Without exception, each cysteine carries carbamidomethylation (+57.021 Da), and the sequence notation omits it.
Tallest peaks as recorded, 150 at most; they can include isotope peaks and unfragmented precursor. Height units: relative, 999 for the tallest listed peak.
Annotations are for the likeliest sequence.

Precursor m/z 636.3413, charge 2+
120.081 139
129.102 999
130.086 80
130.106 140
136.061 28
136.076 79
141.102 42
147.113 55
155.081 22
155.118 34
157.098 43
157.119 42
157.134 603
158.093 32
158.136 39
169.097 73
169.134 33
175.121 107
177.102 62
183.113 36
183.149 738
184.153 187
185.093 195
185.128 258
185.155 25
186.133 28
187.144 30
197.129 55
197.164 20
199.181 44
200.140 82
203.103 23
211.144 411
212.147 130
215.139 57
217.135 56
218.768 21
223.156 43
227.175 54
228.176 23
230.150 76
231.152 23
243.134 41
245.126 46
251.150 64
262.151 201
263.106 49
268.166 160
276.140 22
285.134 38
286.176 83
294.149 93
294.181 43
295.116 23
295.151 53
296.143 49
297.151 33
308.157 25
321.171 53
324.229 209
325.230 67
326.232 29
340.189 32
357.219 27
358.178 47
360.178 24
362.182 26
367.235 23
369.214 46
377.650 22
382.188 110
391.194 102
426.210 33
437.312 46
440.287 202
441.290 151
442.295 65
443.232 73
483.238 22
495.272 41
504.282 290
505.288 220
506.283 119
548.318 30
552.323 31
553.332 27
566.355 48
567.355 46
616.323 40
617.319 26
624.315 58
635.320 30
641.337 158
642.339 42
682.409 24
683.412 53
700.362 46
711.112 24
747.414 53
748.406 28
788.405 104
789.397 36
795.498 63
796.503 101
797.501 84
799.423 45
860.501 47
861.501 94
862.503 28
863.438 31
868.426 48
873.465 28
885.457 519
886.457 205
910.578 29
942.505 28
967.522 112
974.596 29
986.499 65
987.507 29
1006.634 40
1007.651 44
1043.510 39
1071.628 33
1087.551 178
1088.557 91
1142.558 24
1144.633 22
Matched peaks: [(120.08, "imm F"), (157.13, "a2"), (158.09, "y1-NH3"), (158.14, "a2 M+1"), (175.12, "y1"), (185.13, "b2"), (186.13, "b2 M+1"), (245.13, "y2-NH3"), (262.15, "y2"), (268.17, "b3-H2O"), (286.18, "b3"), (321.17, "y5²⁺"), (369.21, "b4-H2O"), (382.19, "internal PFH"), (391.19, "y3"), (443.23, "y7²⁺"), (483.24, "internal TPFH"), (495.27, "internal PFHI"), (504.28, "y4"), (624.32, "y5-NH3"), (641.34, "y5"), (642.34, "y5 M+1"), (788.41, "y6"), (868.43, "y7-NH3"), (885.46, "y7"), (886.46, "y7 M+1"), (986.50, "y8"), (987.51, "y8 M+1"), (1087.55, "y9"), (1088.56, "y9 M+1")]
Top hit: AITTPFHIESR [very strong, 99%]
Mods: none; Molecular formula: C57H90N16O17; Precursor error: +0.8 ppm; Matched intensity: 35%; Cleavages seen: 9 of 10; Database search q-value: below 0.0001; Protein match: Molybdopterin adenylyltransferase (mog, B4F2V4); Organism: Proteus mirabilis

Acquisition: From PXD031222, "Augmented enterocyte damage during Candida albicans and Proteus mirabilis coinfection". Species listed for the study: Candida albicans and Proteus mirabilis HI4320. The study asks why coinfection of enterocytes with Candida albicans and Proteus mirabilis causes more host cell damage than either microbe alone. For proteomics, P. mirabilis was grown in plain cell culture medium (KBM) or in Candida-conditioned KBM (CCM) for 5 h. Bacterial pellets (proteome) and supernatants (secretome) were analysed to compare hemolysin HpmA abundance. Conditions of this sample: strain: HI4320; medium: KBM cell culture medium; treatment: none (unconditioned medium); time: 5 h. The enzyme used for digestion was trypsin. The instrument used was Q Exactive HF.